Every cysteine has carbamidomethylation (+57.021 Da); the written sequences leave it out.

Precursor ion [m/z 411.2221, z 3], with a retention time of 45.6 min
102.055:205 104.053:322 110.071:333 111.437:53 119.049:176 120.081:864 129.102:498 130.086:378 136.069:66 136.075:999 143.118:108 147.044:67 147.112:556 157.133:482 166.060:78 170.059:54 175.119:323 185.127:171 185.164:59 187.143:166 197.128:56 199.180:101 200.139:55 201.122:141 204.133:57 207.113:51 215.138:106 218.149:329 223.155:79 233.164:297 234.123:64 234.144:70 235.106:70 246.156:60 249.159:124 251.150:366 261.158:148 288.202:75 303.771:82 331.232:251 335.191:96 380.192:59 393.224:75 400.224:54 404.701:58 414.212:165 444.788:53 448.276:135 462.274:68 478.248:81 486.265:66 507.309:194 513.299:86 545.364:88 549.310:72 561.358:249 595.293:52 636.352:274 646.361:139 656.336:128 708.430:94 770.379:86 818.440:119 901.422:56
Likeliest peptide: YLHLENMLAK - secure, 99%
Modifications: none
Molecular formula: C56H90N14O15S
Monoisotopic mass: 1230.6431 Da
Precursor mass error: +1.1 ppm
Matched intensity: 45%
Bond coverage: 7 of 9
Measured neutral mass: 1230.644 Da
Order taken from the database: Y1-L2, L4-E5
Fragment matches:
imm(E) 102.055
imm(M) 104.053
imm(H) 110.071
y1-H2O+ 129.102
y1-NH3+ 130.086
imm(Y) 136.075
y1+ 147.112
y2-H2O+ 200.139
y2-NH3+ 201.122
y2+ 218.149
a2+ 249.159
y3+ 331.232
HLE internal 380.192
b3+ 414.212
y4+ 462.274
y8++ 478.248
b5+ 656.336
b6+ 770.379
y7+ 818.440
b7+ 901.422

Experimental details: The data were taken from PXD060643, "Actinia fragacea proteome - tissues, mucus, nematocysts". Sample origin: Actinia fragacea. Recorded for this sample: material: nematocysts; extract: SDT buffer protein extract, trypsin digest. The sample was digested using trypsin. Data were collected on Q Exactive HF.